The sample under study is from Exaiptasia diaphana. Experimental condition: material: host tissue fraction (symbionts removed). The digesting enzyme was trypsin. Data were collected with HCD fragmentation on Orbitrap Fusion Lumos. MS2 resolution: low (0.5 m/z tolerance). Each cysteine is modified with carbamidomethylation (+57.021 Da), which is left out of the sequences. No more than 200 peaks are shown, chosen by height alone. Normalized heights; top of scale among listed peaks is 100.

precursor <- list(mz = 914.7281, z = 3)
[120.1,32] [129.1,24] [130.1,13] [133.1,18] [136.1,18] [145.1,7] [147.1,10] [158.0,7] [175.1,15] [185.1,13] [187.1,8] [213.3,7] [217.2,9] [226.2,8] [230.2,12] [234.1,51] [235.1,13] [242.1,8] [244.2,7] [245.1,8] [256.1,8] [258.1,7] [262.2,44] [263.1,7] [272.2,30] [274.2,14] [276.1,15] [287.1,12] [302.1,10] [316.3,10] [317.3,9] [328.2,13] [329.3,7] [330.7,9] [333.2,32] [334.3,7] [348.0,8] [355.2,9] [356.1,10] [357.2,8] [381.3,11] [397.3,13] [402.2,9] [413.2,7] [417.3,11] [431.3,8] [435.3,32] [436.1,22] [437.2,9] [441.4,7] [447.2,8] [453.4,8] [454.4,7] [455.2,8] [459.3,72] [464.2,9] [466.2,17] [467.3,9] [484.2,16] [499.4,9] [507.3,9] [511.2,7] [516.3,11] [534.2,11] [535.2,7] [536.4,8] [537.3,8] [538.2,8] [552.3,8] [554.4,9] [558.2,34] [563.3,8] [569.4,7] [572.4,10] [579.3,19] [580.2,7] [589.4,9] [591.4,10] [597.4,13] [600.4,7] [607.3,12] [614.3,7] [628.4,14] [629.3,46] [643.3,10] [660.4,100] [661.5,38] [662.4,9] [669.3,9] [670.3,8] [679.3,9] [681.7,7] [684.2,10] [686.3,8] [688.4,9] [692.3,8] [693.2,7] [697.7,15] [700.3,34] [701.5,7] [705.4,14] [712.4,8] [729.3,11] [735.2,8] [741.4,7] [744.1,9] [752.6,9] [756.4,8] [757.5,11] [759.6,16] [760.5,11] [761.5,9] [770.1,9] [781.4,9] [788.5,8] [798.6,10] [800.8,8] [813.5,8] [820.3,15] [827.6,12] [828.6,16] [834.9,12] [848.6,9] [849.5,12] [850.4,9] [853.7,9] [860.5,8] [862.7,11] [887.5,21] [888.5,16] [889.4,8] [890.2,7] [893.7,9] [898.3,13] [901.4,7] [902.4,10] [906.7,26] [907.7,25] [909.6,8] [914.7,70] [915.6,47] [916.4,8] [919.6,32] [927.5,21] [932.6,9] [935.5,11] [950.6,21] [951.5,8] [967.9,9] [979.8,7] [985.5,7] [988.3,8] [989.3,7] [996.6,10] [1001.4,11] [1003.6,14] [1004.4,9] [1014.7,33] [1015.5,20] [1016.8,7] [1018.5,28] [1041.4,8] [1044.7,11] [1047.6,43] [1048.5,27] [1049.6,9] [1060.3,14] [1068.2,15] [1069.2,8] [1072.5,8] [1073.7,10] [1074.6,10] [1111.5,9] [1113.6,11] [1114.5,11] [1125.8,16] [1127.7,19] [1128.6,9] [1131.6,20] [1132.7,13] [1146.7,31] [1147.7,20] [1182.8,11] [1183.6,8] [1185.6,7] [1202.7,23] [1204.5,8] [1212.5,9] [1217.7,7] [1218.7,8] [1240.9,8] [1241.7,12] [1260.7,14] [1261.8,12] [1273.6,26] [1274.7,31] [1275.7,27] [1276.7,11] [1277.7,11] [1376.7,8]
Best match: NFACDCYGTDYTGAVCQVPKYPR
ID confidence: 99%
Chemical formula: C118H172N32O38S3; Calculated monoisotopic mass: 2741.1672 Da; Intensity explained: 31%; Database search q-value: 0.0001; Protein match: Neurexin-4 (A0A913WRN9); Location: 402-424; Precursor neutral mass: 2741.162 Da
Fragment annotation: imm F (120.1); imm Y (136.1); y1 (175.1); a2 (234.1); b2-H2O (244.2); b2 (262.2); y2 (272.2); b3 (333.2); y3-H2O (417.3); y3 (435.3); y12³⁺ (459.3); y4 (563.3); y5 (660.4); y5 13C (661.5); b11²⁺ (684.2); y12²⁺ (688.4); y6 (759.6); y13²⁺ (770.1); y14²⁺ (827.6); b15²⁺ (848.6); y7 (887.5); y16²⁺ (906.7); b16-H2O²⁺ (919.6); b8 or y17²⁺ (988.3); y8 (1047.6); y8 13C (1048.5); y18²⁺ (1068.2); y19²⁺ (1125.8); y9 (1146.7); y9 13C (1147.7); b10 (1204.5); y10 (1217.7); y11 (1274.7); y11 13C (1275.7)